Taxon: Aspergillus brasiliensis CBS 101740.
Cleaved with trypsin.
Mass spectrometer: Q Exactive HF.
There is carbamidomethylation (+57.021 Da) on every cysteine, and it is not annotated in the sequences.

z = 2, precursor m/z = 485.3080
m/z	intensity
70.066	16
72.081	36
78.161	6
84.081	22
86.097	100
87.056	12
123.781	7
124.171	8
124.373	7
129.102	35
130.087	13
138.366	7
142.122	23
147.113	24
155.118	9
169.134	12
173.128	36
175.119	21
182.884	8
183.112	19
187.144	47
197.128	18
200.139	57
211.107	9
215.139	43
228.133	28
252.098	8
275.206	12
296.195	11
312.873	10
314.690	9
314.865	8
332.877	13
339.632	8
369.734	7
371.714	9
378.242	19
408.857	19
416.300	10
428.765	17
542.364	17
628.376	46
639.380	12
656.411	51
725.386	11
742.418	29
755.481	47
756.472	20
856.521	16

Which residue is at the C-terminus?
Lysine (K).

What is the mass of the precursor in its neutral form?
Applying (m/z − 1.00728) × 2 yields 968.601 Da.

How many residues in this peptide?
Peptide length = 9 residues.

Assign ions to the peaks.
147.11 y1, 275.21 y2, 542.36 y5, 656.41 y6, 755.48 y7, 378.24 y7++, 856.52 y8, 428.77 y8++, 215.14 b2, 129.10 y1-H2O, 130.09 y1-NH3, 639.38 y6-NH3, 369.73 y7-NH3++, 197.13 b2-H2O, 296.20 b3-H2O, 187.14 a2, 70.07 immonium P, 72.08 immonium V, 84.08 immonium K-NH3, 86.10 immonium L/I, 87.06 immonium N

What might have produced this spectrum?
LTVNGPIKK
Conf.: near certain, 99%